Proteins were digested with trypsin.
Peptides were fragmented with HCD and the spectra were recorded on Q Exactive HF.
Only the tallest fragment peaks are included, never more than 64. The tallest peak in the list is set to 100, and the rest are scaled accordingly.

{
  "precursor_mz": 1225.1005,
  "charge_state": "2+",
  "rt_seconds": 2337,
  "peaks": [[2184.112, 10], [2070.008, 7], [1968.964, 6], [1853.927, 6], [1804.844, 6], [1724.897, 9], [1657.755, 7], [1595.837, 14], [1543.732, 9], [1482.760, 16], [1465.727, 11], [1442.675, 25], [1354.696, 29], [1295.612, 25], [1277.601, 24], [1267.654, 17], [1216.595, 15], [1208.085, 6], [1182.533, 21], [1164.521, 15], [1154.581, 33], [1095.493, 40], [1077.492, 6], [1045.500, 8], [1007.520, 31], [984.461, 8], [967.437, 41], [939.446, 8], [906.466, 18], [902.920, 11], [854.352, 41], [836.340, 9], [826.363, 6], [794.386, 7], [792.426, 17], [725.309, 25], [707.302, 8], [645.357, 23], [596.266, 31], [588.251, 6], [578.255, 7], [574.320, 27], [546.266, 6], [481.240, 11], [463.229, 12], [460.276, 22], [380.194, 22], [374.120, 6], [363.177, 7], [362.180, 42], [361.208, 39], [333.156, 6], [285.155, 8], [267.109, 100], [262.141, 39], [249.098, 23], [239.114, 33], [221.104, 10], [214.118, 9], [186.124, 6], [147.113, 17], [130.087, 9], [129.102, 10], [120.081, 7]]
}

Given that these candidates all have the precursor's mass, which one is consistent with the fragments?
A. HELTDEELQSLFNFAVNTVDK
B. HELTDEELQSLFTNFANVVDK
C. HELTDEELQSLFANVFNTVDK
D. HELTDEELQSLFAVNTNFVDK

B

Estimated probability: 99%
Fragment annotation:
147.113 → y1
262.141 → y2
361.208 → y3
460.276 → y4
574.320 → y5
645.357 → y6
792.426 → y7
906.466 → y8
1007.520 → y9
1154.581 → y10
1267.654 → y11
1354.696 → y12
1482.760 → y13
1595.837 → y14
1724.897 → y15
1853.927 → y16
1968.964 → y17
2070.008 → y18
267.109 → b2
380.194 → b3
481.240 → b4
596.266 → b5
725.309 → b6
854.352 → b7
967.437 → b8
1095.493 → b9
1182.533 → b10
1295.612 → b11
1442.675 → b12
1543.732 → b13
1657.755 → b14
1804.844 → b15
902.920 → b15^2+
129.102 → y1-18
130.087 → y1-17
1465.727 → y13-17
249.098 → b2-18
362.180 → b3-18
463.229 → b4-18
578.255 → b5-18
707.302 → b6-18
836.340 → b7-18
1077.492 → b9-18
1164.521 → b10-18
1277.601 → b11-18
239.114 → a2
826.363 → a7
939.446 → a8
1216.595 → p-17^2+
186.124 → int NV-28
214.118 → int NV
285.155 → int ANV
333.156 → int NFA
374.120 → int DEE
120.081 → immonium F